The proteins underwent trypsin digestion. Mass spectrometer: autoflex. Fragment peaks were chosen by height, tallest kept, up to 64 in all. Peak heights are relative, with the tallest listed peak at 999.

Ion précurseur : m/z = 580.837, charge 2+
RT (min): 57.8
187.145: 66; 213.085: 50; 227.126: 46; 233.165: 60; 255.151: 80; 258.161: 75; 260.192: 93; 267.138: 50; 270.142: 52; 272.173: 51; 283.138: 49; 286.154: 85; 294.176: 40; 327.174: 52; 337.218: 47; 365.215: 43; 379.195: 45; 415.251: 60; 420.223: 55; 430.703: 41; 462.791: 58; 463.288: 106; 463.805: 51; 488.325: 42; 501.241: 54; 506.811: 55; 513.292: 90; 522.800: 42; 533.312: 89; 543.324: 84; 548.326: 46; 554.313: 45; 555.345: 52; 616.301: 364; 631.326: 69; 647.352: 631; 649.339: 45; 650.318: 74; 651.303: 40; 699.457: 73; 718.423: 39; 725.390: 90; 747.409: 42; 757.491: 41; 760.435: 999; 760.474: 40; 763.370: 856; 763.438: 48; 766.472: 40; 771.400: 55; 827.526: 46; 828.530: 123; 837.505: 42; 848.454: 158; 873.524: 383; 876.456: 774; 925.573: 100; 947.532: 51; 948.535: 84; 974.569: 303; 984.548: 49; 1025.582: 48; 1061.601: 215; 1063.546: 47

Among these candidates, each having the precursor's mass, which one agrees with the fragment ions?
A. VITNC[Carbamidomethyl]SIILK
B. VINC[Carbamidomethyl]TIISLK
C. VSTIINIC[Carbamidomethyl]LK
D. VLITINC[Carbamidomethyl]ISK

C, which is VSTIINIC[Carbamidomethyl]LK. The counts of b and y ions that match are 3 for A, 3 for B, 8 for C and 2 for D.

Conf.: 0.99
Fragment matches: [(260.192, "y2"), (270.142, "b3-H2O"), (415.251, "STII internal"), (420.223, "y3"), (533.312, "y4"), (647.352, "y5"), (760.435, "y6"), (873.524, "y7"), (974.569, "y8"), (1061.601, "y9")]